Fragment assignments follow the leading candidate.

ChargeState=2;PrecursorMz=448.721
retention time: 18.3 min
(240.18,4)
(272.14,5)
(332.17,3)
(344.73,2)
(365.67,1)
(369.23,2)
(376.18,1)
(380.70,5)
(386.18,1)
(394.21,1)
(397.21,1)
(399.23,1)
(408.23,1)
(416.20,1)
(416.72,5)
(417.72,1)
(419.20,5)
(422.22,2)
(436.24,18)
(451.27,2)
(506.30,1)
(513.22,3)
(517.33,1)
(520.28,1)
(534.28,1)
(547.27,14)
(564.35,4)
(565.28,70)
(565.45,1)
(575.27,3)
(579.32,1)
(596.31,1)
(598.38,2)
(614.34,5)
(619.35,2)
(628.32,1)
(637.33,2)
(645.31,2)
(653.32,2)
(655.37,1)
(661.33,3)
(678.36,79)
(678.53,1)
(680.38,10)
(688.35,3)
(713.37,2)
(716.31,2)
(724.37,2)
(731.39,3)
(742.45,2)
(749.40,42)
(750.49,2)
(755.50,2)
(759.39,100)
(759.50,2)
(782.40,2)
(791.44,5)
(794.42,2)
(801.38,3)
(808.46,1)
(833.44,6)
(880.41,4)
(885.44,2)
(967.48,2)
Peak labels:
y_3: 436.24
y_4: 565.28
y_5: 678.36
y_6: 749.40
b_3: 332.17
y_2-NH3: 272.14
y_3-NH3: 419.20
y_4-H2O: 547.27
y_5-NH3: 661.33
y_6-H2O: 731.39
b_4-CH4SO: 397.21
precursor-CH4SO++: 416.72
Likeliest peptide: M(+15.99)ALEFNR
Confidence: high
Next best: none close
Modifications: oxidation on M1; Share of listed intensity explained: 53%; Cleavages seen: 4 of 6; Source protein: TNFAIP3-interacting protein 1 (Tnip1, Q9WUU8); Observed mass: 895.427 Da

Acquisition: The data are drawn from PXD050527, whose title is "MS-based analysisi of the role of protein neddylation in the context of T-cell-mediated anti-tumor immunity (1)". The sample material stems from Mus musculus. Cleaved with trypsin. Instrument for these spectra: timsTOF Pro.